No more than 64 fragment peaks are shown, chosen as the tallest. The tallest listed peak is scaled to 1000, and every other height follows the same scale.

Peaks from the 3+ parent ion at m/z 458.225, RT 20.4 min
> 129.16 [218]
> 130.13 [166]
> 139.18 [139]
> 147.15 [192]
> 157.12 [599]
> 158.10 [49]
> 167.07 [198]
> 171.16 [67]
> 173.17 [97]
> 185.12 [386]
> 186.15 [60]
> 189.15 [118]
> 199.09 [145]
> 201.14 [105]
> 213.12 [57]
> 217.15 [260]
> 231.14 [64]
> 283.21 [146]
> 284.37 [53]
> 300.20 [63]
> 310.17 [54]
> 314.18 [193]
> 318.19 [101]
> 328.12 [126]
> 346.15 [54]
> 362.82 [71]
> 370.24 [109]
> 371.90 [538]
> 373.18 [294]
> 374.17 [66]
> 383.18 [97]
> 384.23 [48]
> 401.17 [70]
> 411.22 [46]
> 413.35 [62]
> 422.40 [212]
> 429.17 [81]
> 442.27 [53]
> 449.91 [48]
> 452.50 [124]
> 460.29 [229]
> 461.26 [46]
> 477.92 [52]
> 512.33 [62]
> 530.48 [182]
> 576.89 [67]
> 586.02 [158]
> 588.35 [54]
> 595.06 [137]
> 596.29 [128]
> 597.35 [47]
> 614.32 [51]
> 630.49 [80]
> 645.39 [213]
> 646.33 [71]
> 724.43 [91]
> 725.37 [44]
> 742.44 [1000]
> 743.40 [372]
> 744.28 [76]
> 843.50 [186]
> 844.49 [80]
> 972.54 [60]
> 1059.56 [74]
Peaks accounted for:
mz,ion
147.15,y1
460.29,y4
588.35,y5
645.39,y6
742.44,y7
371.90,y7 2+
843.50,y8
422.40,y8 2+
972.54,y9
1059.56,y10
530.48,y10 2+
595.06,y11 2+
630.49,y12 2+
185.12,b2
314.18,b3
401.17,b4
201.14,b4 2+
129.16,y1-H2O
442.27,y4-H2O
724.43,y7-H2O
362.82,y7-H2O 2+
413.35,y8-H2O 2+
477.92,y9-H2O 2+
586.02,y11-H2O 2+
167.07,b2-H2O
383.18,b4-H2O
512.33,b5-H2O
157.12,a2
373.18,y3 or a4
452.50,precursor-H2O 3+
461.26,y4 13C
646.33,y6 13C
725.37,y7-H2O 13C
743.40,y7 13C
844.49,y8 13C
Top hit: (ac)-AAESETPGKSPEK
Match confidence: strong, 90%
Modified residues: acetylation on the N-terminus
Chemical formula: C57H93N15O24
Explained intensity: 72%
Bond coverage: 10 of 12
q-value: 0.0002
Observed mass: 1371.653 Da
Order not fixed by the main ion series: S10-E12

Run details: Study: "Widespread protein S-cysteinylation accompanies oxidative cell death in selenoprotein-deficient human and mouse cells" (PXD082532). Organisms in this study: Homo sapiens and Mus musculus. Experimental condition: extract: in-gel tryptic digest. The digest was prepared with trypsin. Which instrument and fragmentation? Orbitrap Fusion Lumos and HCD. Fragment tolerance: 0.5 m/z.